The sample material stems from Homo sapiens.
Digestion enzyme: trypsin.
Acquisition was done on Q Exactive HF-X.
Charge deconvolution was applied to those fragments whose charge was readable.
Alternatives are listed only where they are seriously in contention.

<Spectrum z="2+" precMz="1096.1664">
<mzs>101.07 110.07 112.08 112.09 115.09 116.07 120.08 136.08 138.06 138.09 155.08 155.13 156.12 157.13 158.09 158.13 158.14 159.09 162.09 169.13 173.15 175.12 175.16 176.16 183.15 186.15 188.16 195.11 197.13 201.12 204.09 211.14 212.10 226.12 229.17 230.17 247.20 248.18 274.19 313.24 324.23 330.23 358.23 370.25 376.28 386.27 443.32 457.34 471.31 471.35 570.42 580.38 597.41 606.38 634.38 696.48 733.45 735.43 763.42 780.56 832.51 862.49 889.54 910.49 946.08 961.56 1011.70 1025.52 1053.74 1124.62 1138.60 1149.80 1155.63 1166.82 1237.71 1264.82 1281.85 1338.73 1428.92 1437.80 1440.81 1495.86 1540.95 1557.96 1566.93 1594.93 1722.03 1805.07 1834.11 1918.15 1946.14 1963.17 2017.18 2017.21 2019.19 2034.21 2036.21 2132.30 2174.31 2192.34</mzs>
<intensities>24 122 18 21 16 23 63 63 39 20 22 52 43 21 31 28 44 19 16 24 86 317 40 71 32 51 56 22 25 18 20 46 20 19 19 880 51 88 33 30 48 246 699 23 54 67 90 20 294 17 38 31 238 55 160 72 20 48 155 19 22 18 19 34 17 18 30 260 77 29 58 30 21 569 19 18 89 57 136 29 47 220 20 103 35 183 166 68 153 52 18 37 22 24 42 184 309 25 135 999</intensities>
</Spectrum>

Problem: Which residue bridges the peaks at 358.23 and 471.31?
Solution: Between the peaks lies a gap of 113.08, matching leucine or isoleucine (L/I), for which the residue mass is 113.08.

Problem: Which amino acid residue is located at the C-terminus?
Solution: Arginine, written R.

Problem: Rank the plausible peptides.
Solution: [+229.1629]-QLYEFDIK[+229.1629]VPLLVR
How sure: 0.99

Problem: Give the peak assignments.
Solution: {"y1": 175.12, "y2": 274.19, "y5": 597.41, "y6": 696.48, "y7": 1053.74, "y8": 1166.82, "y9": 1281.85, "y10": 1428.92, "y11": 1557.96, "y13": 1834.11, "b1": 358.23, "b2": 471.31, "b3": 634.38, "b4": 763.42, "b5": 910.49, "b6": 1025.52, "b7": 1138.60, "b8": 1495.86, "b9": 1594.93, "b11": 1805.07, "b12": 1918.15, "b13": 2017.21, "y1-NH3": 158.09, "y3-NH3": 370.25, "y5-NH3": 580.38, "y8-NH3": 1149.80, "y9-NH3": 1264.82, "a1": 330.23, "a2": 443.32, "a3": 606.38, "a4": 735.43, "a9": 1566.93, "internal VP-CO": 169.13, "internal PL-CO": 183.15, "internal VP": 197.13, "internal PL": 211.14, "internal PLL": 324.23, "internal K[+229.1629]V": 457.34, "internal IK[+229.1629]": 471.35, "internal IK[+229.1629]V": 570.42, "internal FDIK[+229.1629]": 733.45, "Imm-Q": 101.07, "Imm-R-NH3": 112.09, "Imm-F": 120.08, "Imm-Y": 136.08, "tag ion": 230.17}

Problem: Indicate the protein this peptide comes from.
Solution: N-acetylglucosamine-6-sulfatase (GNS, P15586), residues 342 to 355.

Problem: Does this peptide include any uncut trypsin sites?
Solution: Yes; the enzyme missed 1, after K8.

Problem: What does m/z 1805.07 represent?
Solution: The annotation at m/z 1805.07 is b11, which stands for the first 11 residues (QLYEFDIKVPL), charge 1+.